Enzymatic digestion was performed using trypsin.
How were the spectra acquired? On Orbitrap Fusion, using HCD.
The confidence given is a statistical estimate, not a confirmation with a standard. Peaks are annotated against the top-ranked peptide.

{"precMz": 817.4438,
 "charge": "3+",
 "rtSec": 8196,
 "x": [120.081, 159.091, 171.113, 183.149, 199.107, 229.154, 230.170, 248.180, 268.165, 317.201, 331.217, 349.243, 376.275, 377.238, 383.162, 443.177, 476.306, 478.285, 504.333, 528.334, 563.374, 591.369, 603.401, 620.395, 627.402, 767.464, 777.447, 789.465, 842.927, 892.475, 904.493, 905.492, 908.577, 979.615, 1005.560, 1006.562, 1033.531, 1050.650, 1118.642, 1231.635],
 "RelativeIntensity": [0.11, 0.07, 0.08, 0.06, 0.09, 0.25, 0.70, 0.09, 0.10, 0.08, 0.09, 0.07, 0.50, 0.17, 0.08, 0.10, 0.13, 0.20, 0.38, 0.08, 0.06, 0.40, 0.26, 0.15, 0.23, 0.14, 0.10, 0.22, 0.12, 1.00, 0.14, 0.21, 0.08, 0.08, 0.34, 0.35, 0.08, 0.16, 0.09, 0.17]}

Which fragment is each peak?
376.28 = y1 | 504.33 = y2 | 603.40 = y3 | 789.47 = y5 | 904.49 = y6 | 1033.53 = y7 | 1231.64 = y9 | 331.22 = b1 | 478.29 = b2 | 591.37 = b3 | 777.45 = b4 | 892.48 = b5 | 1005.56 = b6 | 1118.64 = b7 | 563.37 = a3 | 171.11 = internal TP-CO | 199.11 = internal TP | 443.18 = internal PTED | 120.08 = F immonium | 159.09 = W immonium | 230.17 = tag ion | 1006.56 = b6 iso1

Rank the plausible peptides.
(tmt)-TFIWDLITPTEDGEVQK(tmt) 99%